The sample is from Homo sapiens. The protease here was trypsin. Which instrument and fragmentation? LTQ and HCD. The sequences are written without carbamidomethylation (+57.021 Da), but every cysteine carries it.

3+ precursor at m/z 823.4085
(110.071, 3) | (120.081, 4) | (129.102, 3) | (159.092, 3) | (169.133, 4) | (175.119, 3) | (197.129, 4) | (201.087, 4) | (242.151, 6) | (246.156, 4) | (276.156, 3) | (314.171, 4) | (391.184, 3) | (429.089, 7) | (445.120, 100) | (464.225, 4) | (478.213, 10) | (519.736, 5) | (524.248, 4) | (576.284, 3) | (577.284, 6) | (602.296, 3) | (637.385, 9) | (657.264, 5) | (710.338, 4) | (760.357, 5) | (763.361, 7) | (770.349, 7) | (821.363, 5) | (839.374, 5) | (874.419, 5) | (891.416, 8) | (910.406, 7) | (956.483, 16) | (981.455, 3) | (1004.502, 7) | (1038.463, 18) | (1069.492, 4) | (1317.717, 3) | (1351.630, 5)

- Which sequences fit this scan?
  ESVAHWEAQIAEIIQWVSDEK (0.99)

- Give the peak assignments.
  imm. H = 110.071; y1-18 = 129.102; imm. W = 159.092; y2 = 276.156; int IAE = 314.171; y3 = 391.184; y4 = 478.213; b9^2 = 519.736; b5 = 524.248; b10^2 = 576.284; y5 = 577.284; b6 = 710.338; y6 = 763.361; b7-18 = 821.363; b7 = 839.374; y7 = 891.416; b8 = 910.406; y8 = 1004.502; b9 = 1038.463; b12 = 1351.630

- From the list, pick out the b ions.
  b5, b6, b7, b8, b9, b10 and b12.

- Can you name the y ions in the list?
  y2, y3, y4, y5, y6, y7 and y8.